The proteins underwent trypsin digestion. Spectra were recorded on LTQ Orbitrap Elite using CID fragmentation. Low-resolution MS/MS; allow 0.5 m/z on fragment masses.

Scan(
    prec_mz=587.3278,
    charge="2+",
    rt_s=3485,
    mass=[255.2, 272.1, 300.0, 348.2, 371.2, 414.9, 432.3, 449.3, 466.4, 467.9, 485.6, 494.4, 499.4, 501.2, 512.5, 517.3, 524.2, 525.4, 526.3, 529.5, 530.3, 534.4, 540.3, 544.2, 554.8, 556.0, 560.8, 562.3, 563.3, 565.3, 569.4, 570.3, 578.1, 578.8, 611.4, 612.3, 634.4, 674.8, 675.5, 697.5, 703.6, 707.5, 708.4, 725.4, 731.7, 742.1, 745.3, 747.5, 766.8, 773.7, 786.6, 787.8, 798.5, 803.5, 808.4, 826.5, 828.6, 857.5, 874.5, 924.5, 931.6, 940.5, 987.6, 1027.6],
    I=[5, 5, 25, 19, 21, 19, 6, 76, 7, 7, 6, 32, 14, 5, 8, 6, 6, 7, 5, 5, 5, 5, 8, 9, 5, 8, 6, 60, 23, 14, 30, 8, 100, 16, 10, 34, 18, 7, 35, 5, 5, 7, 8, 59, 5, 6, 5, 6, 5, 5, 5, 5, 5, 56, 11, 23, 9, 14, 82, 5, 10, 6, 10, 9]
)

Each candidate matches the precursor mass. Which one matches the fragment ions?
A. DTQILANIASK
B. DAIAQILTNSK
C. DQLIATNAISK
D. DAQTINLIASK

Choice B, DAIAQILTNSK. Matched fragment ions of the b and y series: 4 for A, 17 for B, 3 for C and 5 for D.

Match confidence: very strong, 99%
Annotation: 348.2 (y3 +NSK); 449.3 (y4 +T); 562.3 (y5 +L); 675.5 (y6 +I); 803.5 (y7 +Q); 874.5 (y8 +A); 987.6 (y9 +I); 494.4 (y9²⁺); 300.0 (b3 +DAI); 371.2 (b4 +A); 499.4 (b5 +Q); 612.3 (b6 +I); 725.4 (b7 +L); 826.5 (b8 +T); 940.5 (b9 +N); 1027.6 (b10 +S); 857.5 (y8-NH3); 707.5 (b7-H2O); 708.4 (b7-NH3); 808.4 (b8-H2O); 272.1 (a3); 798.5 (a8); 578.1 (precursor-H2O²⁺); 563.3 (y5 13C)